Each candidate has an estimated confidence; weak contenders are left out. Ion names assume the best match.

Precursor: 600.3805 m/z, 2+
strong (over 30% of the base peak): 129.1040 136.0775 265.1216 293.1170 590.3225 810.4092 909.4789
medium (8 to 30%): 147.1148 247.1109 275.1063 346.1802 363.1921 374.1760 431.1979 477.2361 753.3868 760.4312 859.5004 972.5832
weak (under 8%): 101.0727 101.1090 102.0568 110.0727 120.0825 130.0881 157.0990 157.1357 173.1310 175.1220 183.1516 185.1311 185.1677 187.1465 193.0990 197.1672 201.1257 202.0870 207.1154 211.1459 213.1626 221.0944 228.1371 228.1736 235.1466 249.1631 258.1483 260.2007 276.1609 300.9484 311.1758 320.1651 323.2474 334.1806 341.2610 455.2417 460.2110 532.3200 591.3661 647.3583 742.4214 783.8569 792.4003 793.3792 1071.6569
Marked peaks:
a1: 101.1090
y1-H2O: 129.1040
y1-NH3: 130.0881
y1: 147.1148
b2-NH3: 211.1459
b2: 228.1736
y5-NH3²⁺: 258.1483
y2: 260.2007
b3-H2O: 323.2474
b3: 341.2610
y5: 532.3200
y7-H2O: 742.4214
y7: 760.4312
y8: 859.5004
y9: 972.5832
y10: 1071.6569
Suggested sequence: KVIVIDNASIK
Match probability: 90%
Modified residues: none | Formula: C54H98N14O16 | Theoretical neutral mass: 1198.7285 Da | Precursor mass error: +14.9 ppm | Cleavages seen: 7 of 10 | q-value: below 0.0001 | Measured neutral mass: 1198.746 Da | Order not fixed by the main ion series: I5-D6, N7-S9
Probable co-eluting peptide: EYVGYLNSEK, 2+, precursor 601.30. Ions: y2 276.1609, b2 293.1170, y3 363.1921, y4 477.2361, y5 590.3225, y6 753.3868, y7 810.4092, y8 909.4789

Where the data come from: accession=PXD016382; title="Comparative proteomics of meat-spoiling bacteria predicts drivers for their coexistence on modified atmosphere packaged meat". The sample: material: bacterial cells; medium: meat simulation medium; time: exponential growth phase. Cleavage enzyme: trypsin. Fragmentation by HCD; spectra measured on Q Exactive HF-X.